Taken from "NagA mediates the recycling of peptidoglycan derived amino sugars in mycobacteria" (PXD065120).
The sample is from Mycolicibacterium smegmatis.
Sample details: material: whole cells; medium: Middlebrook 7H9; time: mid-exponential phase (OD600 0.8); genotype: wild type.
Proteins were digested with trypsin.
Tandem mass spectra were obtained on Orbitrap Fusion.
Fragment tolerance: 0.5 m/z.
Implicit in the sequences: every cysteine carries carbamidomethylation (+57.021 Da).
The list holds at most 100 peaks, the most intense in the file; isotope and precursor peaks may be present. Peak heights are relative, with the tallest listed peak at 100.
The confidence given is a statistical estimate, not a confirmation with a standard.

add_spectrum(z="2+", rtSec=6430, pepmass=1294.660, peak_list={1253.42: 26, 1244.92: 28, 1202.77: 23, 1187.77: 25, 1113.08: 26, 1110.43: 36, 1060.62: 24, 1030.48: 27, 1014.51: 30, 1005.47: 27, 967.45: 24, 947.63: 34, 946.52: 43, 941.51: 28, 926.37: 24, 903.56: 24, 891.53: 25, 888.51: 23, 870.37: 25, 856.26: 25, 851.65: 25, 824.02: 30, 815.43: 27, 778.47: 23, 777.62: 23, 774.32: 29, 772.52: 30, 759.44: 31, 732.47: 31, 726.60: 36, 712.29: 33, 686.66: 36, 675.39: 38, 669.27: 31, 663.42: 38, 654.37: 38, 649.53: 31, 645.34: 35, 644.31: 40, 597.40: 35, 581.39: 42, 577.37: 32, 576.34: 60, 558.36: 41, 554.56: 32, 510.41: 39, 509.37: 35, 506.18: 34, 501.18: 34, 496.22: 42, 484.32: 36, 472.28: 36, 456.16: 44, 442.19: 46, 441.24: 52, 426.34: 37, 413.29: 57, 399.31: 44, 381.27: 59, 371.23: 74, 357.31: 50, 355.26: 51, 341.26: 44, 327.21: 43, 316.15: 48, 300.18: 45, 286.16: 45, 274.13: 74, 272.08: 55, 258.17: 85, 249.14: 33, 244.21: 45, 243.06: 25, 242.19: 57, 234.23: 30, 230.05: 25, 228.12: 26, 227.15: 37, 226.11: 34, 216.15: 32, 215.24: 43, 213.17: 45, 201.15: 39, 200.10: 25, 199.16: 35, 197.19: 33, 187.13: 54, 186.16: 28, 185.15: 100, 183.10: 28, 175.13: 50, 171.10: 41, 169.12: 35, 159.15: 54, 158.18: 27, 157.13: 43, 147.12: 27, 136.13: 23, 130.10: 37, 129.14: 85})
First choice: AWLAEVLPAFPAYAHMLGNFDVR (confidence 0.55)
Neutral mass: 2587.305 Da
Matched peaks:
136.13 immonium Y
157.13 y1-18
159.15 immonium W
175.13 y1
230.05 a2
258.17 b2
274.13 y2
371.23 b3
903.56 y16(2+)
941.51 b17(2+)